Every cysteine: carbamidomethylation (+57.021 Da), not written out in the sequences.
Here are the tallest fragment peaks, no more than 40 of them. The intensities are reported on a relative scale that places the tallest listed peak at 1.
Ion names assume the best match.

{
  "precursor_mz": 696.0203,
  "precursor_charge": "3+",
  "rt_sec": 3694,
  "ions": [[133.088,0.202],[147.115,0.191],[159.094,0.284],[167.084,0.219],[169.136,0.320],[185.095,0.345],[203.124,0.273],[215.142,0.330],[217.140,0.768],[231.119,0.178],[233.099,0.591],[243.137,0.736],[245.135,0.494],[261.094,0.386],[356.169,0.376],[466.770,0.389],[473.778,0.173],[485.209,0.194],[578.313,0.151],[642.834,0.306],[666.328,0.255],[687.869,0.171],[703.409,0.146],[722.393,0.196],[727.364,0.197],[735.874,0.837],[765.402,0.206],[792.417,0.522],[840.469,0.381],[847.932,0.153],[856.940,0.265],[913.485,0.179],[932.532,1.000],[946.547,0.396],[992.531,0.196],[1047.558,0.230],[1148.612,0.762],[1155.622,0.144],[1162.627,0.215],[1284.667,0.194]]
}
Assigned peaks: y(12)^2 735.874, int(ML-CO) 217.140, int(LE) 243.137, a(2) 233.099, y(13)^2 792.417, int(ML) 245.135, b(2) 261.094, y(7) 840.469, b(3)-H2O 356.169, int(LE-CO) 215.142, y(11)^2 642.834, Imm-W 159.094, y(14)^2 856.940, y(12)-NH3^2 727.364, b(4)-H2O 485.209, y(11) 1284.667, y(1) 147.115, y(15)^2 913.485, y(14)-H2O^2 847.932, y(10)^2 578.313, y(6) 703.409, y(10) 1155.622
Sequence: EMLELWEDSIHEVQSLK
Estimated confidence: 99%
Modifications: none
Elemental formula: C92H144N22O31S
Calculated monoisotopic mass: 2085.0089 Da
Mass error: +14.5 ppm
Order taken from the database: E1-M2, D8-I10, E12-L16

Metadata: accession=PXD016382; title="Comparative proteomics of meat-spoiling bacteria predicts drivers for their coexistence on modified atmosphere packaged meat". Conditions of this sample: material: bacterial cells; medium: meat simulation medium; time: exponential growth phase. The enzyme used for digestion was trypsin. Acquisition details: instrument Q Exactive HF-X, fragmentation HCD.